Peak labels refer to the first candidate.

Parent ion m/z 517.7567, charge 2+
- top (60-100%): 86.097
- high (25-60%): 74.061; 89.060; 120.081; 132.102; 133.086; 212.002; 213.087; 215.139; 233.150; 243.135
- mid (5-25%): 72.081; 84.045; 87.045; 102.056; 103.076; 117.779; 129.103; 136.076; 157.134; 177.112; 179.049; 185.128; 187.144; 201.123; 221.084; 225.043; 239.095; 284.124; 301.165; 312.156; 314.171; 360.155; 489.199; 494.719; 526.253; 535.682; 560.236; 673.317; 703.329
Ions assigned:
132.102 y1 +L
233.150 y2 +T
243.135 b2 +IE
314.171 b3 +A
526.253 b5 +PD
673.317 b6 +F
703.329 y6-H2O
215.139 a2
213.087 internal PD
284.124 internal APD
360.155 internal PDF
489.199 internal PDFE
74.061 immonium T
84.045 immonium E-H2O
86.097 immonium L/I
102.056 immonium E
120.081 immonium F
Proposed peptide: IEAPDFETL
Confidence in the match: 99%
Not ruled out: -
Mods: none; Molecular formula: C47H71N9O17; Mass error: +2.0 ppm; Matched intensity: 64%; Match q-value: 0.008

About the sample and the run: The material is from Homo sapiens. Conditions of this sample: strain: HAP1; material: cultured cells; extract: HLA class I immunopeptides (W6/32 immunoprecipitation). Digestion: none; peptides measured without protease treatment. Mass spectrometer: Q Exactive HF. Fragmentation method: HCD.